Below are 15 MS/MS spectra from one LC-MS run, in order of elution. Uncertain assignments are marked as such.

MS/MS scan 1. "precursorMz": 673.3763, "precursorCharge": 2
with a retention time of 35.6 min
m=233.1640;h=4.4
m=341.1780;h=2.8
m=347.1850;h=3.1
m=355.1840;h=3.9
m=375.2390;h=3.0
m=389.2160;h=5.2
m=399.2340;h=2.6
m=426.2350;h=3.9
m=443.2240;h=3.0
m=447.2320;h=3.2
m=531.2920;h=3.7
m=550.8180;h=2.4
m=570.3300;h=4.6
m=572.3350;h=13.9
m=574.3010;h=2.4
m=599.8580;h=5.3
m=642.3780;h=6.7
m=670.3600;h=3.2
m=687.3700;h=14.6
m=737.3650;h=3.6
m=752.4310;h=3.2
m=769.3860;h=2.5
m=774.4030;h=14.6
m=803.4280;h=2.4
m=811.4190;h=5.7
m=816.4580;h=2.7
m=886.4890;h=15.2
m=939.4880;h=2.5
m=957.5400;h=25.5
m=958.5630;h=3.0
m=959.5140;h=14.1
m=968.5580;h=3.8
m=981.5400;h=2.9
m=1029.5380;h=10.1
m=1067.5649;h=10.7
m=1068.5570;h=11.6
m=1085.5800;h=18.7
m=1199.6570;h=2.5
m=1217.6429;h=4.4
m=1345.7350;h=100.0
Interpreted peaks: 233.1640 [a2], 341.1780 [int. KDP], 389.2160 [b3], 399.2340 [y8-H2O^2], 426.2350 [int. PSAVA], 443.2240 [b4-NH3], 531.2920 [b5], 572.3350 [y6], 687.3700 [y7], 774.4030 [b7], 886.4890 [y9], 957.5400 [y10], 1029.5380 [b10], 1067.5649 [y11-H2O], 1068.5570 [y11-NH3], 1085.5800 [y11], 1199.6570 [b12], 1345.7350 [parent]
Best match: FLQAAKDPSAVAK (prob. 99%)

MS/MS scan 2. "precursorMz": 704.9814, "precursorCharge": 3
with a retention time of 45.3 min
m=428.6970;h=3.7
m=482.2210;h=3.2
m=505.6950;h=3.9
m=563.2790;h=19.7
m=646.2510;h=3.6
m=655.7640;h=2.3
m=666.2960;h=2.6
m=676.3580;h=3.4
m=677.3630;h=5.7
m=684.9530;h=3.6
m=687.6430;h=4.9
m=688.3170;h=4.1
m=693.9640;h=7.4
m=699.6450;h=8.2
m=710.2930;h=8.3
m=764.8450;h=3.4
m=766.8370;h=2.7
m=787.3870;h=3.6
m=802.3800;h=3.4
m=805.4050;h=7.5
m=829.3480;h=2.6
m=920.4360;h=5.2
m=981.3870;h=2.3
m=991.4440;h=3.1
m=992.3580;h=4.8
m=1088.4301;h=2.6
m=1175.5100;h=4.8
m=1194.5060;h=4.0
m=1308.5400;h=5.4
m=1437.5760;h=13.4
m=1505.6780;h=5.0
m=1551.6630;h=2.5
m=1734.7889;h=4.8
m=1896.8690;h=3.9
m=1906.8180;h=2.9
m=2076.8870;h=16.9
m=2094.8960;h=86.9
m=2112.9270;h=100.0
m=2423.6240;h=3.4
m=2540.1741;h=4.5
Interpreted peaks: 428.6970 [b7^2], 563.2790 [y6], 676.3580 [y7], 710.2930 [b12-H2O^2], 764.8450 [y14^2], 766.8370 [b13-H2O^2], 787.3870 [y8-H2O], 805.4050 [y8], 1308.5400 [b11], 1437.5760 [b12], 2112.9270 [parent]
Best match: QAQQERDELADEIANSSGK and an aluminium ion in place of three protons (+23.958 Da), position not fixed by the fragments (prob. 40%)

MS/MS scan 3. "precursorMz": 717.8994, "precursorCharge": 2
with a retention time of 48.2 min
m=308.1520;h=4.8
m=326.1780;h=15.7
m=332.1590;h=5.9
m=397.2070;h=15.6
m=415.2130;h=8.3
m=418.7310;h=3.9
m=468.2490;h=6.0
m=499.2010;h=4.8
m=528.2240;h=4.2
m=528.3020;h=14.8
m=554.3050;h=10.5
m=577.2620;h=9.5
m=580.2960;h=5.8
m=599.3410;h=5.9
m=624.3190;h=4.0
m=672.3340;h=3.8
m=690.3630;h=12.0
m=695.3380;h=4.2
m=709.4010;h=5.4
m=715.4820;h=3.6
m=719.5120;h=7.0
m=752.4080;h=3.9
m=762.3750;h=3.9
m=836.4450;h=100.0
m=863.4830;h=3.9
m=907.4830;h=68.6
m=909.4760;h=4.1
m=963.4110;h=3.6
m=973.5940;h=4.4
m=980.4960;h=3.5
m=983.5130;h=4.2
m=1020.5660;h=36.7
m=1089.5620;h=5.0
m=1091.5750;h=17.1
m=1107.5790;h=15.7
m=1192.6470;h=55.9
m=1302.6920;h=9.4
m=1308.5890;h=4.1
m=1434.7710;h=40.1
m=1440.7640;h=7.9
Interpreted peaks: nothing assigned
Best match: no reliable match

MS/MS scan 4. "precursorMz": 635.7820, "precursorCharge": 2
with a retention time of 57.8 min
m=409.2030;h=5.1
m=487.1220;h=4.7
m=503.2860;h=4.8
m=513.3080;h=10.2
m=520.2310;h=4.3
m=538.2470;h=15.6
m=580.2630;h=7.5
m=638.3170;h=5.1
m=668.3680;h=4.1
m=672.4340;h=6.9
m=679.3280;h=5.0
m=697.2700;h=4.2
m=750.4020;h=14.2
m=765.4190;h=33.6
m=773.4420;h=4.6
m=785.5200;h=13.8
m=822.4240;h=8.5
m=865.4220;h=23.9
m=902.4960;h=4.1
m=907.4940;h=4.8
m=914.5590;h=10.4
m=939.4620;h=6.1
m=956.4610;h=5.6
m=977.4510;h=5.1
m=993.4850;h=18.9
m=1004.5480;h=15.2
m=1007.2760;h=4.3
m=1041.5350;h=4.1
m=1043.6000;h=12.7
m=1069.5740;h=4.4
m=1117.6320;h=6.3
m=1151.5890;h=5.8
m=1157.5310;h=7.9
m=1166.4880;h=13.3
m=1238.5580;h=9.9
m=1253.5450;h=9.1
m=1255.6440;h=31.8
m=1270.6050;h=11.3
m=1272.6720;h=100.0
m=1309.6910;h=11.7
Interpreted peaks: 409.2030 [y3], 520.2310 [y4-H2O], 538.2470 [y4], 750.4020 [y6], 865.4220 [y7], 993.4850 [y8]
Best match: NM[Dioxidation]QDLVEDFK (prob. 85%)

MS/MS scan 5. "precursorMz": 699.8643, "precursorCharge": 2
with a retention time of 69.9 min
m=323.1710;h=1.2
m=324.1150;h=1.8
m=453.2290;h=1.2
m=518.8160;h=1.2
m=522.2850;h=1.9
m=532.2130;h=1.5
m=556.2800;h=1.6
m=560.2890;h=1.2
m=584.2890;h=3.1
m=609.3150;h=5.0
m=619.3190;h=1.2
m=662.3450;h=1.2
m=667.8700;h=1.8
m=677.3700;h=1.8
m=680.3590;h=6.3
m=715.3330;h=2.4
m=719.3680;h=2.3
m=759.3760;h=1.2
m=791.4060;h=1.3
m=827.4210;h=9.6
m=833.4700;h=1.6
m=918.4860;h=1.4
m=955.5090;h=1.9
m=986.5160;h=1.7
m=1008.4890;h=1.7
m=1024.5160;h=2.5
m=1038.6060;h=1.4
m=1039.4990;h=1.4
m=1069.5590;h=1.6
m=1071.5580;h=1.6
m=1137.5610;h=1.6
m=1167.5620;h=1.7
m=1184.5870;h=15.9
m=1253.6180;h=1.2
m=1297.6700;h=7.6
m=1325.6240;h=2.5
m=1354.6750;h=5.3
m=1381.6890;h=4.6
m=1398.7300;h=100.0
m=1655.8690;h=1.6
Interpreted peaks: 522.2850 [y4], 560.2890 [b10-H2O^2], 584.2890 [y10-NH3^2], 609.3150 [y5], 662.3450 [y6-H2O], 680.3590 [y6], 719.3680 [b6], 827.4210 [y7], 955.5090 [y8], 1024.5160 [b9], 1069.5590 [y9], 1167.5620 [y10-NH3], 1184.5870 [y10], 1297.6700 [y11]
Best match: TLN[Deamidated]NKFASFIDK (prob. 95%)

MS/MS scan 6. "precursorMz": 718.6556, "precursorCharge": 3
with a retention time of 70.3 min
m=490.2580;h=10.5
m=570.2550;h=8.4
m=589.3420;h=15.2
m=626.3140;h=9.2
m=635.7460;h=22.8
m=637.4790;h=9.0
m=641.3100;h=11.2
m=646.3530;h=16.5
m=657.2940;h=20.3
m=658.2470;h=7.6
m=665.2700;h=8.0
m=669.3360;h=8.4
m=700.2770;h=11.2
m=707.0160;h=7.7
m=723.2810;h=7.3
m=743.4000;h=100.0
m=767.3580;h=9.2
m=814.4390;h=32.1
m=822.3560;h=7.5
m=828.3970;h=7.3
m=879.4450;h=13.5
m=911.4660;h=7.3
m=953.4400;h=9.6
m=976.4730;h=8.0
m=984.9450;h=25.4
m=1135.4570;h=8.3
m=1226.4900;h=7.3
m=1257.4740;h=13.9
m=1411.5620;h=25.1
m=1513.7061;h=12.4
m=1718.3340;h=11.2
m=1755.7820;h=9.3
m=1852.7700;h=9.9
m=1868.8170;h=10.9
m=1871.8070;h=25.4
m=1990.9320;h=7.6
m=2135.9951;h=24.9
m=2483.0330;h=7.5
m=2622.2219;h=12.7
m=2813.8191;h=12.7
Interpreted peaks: 490.2580 [y4], 589.3420 [y5], 646.3530 [y6], 743.4000 [y7], 814.4390 [y8], 984.9450 [y19^2], 1411.5620 [b14], 1755.7820 [y16], 1852.7700 [y18-NH3]
Best match: GQVGGEINVEM[Oxidation]DAAPGVDLSR with an aluminium ion in place of three protons (+23.958 Da) (unlocalised) (prob. 40%)

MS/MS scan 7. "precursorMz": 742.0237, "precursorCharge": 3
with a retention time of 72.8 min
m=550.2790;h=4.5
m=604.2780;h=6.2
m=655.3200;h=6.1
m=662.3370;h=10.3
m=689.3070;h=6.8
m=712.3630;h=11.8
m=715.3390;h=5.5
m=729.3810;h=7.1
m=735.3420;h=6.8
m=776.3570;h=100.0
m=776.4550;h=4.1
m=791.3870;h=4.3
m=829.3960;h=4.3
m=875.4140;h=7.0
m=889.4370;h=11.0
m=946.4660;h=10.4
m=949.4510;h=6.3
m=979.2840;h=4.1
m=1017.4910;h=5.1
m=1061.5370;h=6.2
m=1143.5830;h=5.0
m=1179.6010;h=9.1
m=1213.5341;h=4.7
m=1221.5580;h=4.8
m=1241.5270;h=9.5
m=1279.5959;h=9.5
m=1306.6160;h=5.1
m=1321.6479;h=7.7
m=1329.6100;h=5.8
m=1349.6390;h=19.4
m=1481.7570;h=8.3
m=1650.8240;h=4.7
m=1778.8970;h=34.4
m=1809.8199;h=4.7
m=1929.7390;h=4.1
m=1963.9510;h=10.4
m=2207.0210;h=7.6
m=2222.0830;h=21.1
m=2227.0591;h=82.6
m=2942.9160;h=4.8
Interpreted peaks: 604.2780 [b11^2], 689.3070 [y12-NH3^2], 715.3390 [b7-H2O], 776.3570 [y6], 829.3960 [b16-NH3^2], 875.4140 [y7], 946.4660 [y8], 1017.4910 [y9], 1349.6390 [b13]
Best match: GDTSMLKPTLM[Dioxidation]AAVPEIM[Oxidation]DR (prob. 30%)

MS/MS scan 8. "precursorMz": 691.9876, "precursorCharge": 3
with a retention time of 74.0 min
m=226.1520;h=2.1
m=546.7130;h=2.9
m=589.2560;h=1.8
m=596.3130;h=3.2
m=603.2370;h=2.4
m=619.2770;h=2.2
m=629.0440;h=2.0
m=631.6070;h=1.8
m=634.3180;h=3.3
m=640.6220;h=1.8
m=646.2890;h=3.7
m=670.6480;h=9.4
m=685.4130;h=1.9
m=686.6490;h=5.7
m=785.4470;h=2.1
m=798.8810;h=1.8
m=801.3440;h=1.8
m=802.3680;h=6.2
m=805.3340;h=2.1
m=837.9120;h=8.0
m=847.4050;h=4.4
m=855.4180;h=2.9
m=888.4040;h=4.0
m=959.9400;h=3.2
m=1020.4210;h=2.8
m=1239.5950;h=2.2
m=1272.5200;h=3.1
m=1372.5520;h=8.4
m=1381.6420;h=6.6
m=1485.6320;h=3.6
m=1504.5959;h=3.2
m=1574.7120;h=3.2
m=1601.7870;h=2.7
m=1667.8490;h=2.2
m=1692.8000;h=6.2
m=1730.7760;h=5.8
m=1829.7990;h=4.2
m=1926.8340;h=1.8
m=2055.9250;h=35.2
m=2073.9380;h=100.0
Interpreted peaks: nothing assigned
Best match: no confident match

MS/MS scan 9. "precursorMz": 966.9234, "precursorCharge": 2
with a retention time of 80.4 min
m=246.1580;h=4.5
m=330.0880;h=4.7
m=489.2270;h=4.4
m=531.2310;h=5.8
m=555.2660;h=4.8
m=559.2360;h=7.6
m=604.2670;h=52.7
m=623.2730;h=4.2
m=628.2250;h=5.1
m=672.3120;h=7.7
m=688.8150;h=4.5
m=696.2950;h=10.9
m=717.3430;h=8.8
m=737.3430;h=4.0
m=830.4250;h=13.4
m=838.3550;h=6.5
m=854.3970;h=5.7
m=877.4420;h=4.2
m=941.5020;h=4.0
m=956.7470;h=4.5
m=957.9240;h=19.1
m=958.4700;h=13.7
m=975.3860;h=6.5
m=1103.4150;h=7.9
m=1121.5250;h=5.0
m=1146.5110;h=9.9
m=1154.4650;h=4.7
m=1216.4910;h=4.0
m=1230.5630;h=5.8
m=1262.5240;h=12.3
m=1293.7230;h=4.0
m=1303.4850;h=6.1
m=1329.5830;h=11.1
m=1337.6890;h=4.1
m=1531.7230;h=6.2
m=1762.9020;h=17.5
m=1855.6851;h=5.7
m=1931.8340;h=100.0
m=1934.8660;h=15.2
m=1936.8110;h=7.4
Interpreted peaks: 246.1580 [y2], 559.2360 [b6], 604.2670 [y5], 672.3120 [b7], 717.3430 [y6], 737.3430 [y12^2], 830.4250 [y7], 957.9240 [parent-H2O^2], 1103.4150 [b10], 1146.5110 [y9], 1216.4910 [b11], 1329.5830 [b12]
Best match: AEDGSVIDYELIDQDAR and an aluminium ion in place of three protons (+23.958 Da), position not fixed by the fragments (prob. 90%)

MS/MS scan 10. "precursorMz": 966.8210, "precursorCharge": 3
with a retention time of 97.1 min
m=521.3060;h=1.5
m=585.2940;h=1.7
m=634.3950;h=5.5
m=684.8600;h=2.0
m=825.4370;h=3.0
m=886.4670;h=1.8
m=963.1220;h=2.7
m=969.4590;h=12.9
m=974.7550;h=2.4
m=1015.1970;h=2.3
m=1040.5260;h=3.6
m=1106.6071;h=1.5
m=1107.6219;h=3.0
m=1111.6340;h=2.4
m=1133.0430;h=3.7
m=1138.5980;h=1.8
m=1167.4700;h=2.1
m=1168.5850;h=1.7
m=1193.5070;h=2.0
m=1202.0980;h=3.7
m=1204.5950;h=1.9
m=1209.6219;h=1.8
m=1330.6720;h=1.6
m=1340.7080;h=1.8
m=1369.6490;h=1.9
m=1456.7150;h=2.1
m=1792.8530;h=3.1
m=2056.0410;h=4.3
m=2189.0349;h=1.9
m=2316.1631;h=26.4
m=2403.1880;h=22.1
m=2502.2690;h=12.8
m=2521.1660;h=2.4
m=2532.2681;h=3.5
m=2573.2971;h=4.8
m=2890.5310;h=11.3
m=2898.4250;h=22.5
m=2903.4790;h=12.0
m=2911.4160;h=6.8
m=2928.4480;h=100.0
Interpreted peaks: nothing assigned
Best match: no peptide assigned

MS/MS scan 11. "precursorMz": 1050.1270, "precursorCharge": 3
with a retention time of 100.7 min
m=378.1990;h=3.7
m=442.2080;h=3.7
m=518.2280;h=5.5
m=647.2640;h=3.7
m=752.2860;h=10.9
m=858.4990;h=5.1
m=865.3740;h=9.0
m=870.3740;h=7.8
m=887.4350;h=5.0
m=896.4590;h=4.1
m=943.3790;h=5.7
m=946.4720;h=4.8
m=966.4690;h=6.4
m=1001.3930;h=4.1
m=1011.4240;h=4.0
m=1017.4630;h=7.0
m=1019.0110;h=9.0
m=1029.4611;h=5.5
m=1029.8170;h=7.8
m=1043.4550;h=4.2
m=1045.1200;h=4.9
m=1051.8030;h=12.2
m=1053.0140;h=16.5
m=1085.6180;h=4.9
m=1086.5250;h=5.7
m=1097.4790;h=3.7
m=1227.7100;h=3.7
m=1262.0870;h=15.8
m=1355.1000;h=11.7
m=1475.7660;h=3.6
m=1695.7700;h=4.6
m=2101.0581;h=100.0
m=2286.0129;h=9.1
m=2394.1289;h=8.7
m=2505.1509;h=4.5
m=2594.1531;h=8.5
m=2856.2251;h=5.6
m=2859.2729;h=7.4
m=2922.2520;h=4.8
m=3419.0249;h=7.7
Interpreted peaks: 518.2280 [y4], 647.2640 [y5-H2O], 752.2860 [y6], 865.3740 [y7], 1017.4630 [parent-H3PO4^3], 1043.4550 [b18^2], 2594.1531 [y23-CH4SO]
Best match: VLYDAELSQMQTHVSDTS[Phospho]VVLSM[Oxidation]DNNR (prob. 25%); or VLYDAELSQMQTHVS[Phospho]DTSVVLSM[Oxidation]DNNR (prob. 15%); or VLYDAELSQMQTHVSDT[Phospho]SVVLSM[Oxidation]DNNR (prob. 10%)
These differ only in where the modification sits.

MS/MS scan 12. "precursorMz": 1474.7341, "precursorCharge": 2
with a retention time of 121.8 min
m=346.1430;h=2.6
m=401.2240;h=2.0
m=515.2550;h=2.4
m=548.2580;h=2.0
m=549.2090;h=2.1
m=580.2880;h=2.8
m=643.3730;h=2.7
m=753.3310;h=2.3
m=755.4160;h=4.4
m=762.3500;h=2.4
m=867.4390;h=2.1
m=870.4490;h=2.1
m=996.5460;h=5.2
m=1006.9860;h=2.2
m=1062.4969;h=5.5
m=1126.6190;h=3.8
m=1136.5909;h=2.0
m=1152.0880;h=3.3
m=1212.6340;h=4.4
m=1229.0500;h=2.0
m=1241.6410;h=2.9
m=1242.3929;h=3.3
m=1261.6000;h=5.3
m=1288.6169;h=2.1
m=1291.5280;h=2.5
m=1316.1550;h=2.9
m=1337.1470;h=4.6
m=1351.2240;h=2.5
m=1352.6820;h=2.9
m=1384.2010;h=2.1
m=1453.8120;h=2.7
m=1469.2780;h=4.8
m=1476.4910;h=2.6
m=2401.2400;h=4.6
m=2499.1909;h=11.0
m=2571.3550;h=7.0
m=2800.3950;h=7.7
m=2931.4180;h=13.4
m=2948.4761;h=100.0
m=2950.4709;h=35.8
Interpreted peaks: 548.2580 [y5], 755.4160 [b7], 867.4390 [b8-NH3], 1062.4969 [y10], 1212.6340 [b11], 1241.6410 [b23-H2O^2], 1453.8120 [b13], 2401.2400 [b22], 2571.3550 [b24], 2948.4761 [parent]
Best match: TLQGLEIELQSQLSM[Oxidation]KAGLENTVAETE (prob. 60%)

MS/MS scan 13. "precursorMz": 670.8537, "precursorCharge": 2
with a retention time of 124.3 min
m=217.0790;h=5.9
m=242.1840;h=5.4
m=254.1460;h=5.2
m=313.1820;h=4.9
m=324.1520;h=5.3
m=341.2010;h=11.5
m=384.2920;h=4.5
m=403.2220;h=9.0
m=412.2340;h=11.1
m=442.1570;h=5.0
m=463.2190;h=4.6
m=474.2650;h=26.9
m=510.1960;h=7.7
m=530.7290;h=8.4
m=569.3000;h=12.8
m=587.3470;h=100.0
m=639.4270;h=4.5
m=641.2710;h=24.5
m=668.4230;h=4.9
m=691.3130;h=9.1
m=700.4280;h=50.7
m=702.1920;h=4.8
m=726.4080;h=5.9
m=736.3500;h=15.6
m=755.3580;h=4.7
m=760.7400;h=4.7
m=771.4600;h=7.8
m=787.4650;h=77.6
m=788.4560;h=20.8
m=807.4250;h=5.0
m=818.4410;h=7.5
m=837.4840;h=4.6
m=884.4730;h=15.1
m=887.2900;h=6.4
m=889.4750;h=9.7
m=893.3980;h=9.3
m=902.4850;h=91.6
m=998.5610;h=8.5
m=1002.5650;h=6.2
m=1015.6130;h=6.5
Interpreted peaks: 403.2220 [y3], 474.2650 [y4], 587.3470 [y5], 641.2710 [b6], 700.4280 [y6], 736.3500 [b7-H2O], 787.4650 [y7], 884.4730 [y8-H2O], 902.4850 [y8], 998.5610 [y9-NH3]
Best match: N[Ammonia-loss]LDLDSIIAEVR (prob. 70%)

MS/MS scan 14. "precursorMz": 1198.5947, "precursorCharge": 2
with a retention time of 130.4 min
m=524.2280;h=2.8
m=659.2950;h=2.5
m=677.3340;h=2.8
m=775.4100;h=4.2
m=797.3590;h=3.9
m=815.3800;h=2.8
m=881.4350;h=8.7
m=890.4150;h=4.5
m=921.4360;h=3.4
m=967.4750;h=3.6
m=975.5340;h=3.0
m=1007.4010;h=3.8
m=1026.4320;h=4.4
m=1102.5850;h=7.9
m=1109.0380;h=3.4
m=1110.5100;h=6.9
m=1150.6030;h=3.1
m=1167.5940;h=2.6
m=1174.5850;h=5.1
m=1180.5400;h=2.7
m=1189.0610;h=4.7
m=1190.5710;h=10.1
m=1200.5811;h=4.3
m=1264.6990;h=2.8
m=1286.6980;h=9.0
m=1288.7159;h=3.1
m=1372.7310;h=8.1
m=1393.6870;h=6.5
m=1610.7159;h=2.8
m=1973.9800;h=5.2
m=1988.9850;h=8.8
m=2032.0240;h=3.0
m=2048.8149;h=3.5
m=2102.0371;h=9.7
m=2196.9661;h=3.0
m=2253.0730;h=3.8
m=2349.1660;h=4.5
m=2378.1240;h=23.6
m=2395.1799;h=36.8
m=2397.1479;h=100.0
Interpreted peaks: 524.2280 [y4], 775.4100 [b8], 881.4350 [y7], 890.4150 [b9], 1102.5850 [b11], 1110.5100 [y9], 1286.6980 [b13], 1393.6870 [y12]
Best match: AAFNSGKVDIVAINDPFIDLNY (prob. 85%)

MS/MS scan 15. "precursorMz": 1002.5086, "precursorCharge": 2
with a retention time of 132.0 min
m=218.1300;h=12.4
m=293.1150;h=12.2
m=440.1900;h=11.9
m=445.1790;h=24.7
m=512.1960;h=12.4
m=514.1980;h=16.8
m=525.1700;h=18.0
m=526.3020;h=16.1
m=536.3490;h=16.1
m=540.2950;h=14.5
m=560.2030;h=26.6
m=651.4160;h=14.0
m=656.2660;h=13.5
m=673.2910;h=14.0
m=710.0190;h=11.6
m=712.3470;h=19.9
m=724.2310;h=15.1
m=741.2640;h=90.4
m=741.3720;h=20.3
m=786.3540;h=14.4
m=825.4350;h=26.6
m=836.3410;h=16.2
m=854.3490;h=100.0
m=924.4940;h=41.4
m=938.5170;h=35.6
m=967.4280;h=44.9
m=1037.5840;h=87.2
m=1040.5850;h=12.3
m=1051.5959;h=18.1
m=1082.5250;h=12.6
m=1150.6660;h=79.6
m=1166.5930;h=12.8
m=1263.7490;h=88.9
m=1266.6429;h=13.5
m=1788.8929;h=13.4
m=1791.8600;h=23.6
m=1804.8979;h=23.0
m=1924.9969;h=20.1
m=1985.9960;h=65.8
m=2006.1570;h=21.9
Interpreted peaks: 293.1150 [y2-H2O], 512.1960 [y4], 724.2310 [y7-NH3], 741.2640 [y7], 836.3410 [y8-H2O], 854.3490 [y8], 924.4940 [b9], 967.4280 [y9], 1037.5840 [b10], 1150.6660 [b11], 1263.7490 [b12], 1791.8600 [y17]
Best match: LVPLLDTGDIIIDGGNSEY (prob. 90%)

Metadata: The material is from Homo sapiens. Experimental condition: material: esophageal biopsy. The sample was digested using trypsin. Recorded on timsTOF Pro 2.